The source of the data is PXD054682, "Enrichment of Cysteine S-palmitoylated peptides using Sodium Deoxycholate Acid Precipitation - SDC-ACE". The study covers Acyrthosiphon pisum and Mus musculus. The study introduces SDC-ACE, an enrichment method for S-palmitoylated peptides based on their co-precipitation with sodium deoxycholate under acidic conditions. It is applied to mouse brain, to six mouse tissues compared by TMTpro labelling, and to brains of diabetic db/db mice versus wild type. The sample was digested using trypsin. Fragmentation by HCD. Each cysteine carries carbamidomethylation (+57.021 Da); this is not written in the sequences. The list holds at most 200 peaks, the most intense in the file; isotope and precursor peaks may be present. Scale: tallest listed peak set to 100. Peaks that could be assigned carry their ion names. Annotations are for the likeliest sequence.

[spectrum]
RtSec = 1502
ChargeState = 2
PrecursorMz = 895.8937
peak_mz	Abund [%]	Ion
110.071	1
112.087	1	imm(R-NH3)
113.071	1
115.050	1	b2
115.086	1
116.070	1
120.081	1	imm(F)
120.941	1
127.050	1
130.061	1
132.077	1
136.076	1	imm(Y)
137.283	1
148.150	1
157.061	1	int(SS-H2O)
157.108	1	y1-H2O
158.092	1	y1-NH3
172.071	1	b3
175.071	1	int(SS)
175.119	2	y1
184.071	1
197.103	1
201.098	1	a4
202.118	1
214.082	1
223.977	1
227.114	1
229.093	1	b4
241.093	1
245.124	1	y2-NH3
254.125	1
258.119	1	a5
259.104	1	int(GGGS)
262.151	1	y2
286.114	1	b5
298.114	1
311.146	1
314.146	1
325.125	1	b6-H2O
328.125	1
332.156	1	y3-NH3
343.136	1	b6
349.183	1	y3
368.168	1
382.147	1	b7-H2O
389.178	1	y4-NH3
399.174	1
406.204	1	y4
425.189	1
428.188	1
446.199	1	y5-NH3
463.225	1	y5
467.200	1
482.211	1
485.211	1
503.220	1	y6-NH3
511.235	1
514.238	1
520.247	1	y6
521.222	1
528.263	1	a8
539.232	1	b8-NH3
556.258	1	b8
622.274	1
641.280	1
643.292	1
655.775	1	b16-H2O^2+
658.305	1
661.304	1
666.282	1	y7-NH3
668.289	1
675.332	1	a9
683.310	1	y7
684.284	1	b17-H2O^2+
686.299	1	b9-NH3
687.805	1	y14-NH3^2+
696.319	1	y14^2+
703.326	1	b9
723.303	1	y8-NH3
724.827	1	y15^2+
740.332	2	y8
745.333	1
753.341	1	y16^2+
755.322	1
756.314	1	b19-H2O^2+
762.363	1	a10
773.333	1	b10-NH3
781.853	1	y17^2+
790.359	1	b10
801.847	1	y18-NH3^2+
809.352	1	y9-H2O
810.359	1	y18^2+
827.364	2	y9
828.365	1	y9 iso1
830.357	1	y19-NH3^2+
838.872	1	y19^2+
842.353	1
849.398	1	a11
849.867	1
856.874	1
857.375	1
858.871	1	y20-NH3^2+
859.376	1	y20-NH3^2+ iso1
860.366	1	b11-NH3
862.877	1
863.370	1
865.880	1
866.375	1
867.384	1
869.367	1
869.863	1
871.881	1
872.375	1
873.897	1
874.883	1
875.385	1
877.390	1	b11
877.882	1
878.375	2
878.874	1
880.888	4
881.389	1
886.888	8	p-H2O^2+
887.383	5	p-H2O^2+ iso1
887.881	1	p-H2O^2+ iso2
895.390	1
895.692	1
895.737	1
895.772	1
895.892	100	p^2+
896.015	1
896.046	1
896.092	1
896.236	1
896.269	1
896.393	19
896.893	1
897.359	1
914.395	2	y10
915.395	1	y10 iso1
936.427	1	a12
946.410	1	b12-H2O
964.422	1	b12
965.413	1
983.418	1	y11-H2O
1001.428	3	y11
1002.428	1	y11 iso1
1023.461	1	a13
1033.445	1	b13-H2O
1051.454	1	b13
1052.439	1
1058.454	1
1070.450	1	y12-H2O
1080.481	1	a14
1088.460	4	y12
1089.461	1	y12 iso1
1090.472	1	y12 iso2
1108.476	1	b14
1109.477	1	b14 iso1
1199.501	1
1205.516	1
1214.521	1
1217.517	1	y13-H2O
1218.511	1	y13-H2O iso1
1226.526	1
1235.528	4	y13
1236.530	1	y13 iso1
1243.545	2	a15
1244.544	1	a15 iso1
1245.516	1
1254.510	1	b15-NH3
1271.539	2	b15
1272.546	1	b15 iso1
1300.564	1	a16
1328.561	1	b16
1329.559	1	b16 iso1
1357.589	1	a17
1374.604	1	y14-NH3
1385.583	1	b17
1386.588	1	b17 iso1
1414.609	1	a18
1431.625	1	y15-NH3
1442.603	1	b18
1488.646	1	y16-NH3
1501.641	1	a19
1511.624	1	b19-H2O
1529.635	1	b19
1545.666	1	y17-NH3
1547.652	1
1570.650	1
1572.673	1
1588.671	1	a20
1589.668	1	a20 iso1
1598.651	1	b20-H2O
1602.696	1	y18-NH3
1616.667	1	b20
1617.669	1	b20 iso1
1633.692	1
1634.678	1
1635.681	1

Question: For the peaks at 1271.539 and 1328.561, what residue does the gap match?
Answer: The separation is 57.022, consistent with glycine (G) at residue mass 57.021.

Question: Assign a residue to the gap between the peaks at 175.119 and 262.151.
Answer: Measured gap 87.032 versus residue mass 87.032: a match to serine (S).

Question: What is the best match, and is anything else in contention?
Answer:
- GGGGGGGRFSSSSGYGGGSSR (prob. 0.99)

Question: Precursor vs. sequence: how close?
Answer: By calculation the m/z is 895.8937, which means an error of 0.0 ppm.

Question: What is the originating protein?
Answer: Keratin, type I cytoskeletal 9 (KRT9, P35527, Homo sapiens), residues 39 to 59.

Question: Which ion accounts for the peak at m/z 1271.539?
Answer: It is b15 at m/z 1271.539: the first 15 residues (GGGGGGGRFSSSSGY), charge 1+.